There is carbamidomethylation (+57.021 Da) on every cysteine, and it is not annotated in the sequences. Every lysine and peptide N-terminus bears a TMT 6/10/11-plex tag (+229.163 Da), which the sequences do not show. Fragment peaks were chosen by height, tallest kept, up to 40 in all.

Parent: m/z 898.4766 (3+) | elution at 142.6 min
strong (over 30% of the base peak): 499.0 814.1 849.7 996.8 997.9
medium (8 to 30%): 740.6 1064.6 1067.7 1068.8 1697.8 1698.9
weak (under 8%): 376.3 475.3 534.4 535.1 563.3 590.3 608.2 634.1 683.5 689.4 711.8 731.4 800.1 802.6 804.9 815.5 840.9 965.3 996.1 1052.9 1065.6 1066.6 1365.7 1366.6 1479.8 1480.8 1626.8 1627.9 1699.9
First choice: YGIDATN(+0.98)VGDEGGFAPPIVDVK
P(correct): 95%
Modifications: deamidation on N7
Chemical formula: C116[13C]8H191N25[15N]2O39
Theoretical neutral mass: 2692.4002 Da
Matched intensity: 92%
Bond coverage: 12 of 21
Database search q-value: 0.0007
Observed mass: 2692.408 Da
Explained peaks:
376.3: y1
475.3: y2
499.0: y7 2+
534.4: y8 2+
563.3: b3
590.3: y3
683.5: b11 2+
689.4: y4
711.8: b12 2+
740.6: b13 2+
802.6: y5
804.9: b14-H2O 2+
814.1: b14 2+
815.5: y14 2+
849.7: b15 2+
996.8: y7
997.9: y7 iso1
1064.6: b8
1065.6: b8 iso1
1067.7: y8
1068.8: y8 iso1
1365.7: b11
1366.6: b11 iso1
1479.8: b13
1480.8: b13 iso1
1626.8: b14
1697.8: b15
1698.9: b15 iso1

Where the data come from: This one is from Paratrimastix pyriformis. Recorded for this sample: material: cells; tmt channels: differential centrifugation subcellular fractions (LOPIT). The peptides come from proteins digested with trypsin. Peptides were fragmented with CID and the spectra were recorded on Orbitrap Fusion. Fragment m/z values are accurate only to about 0.5.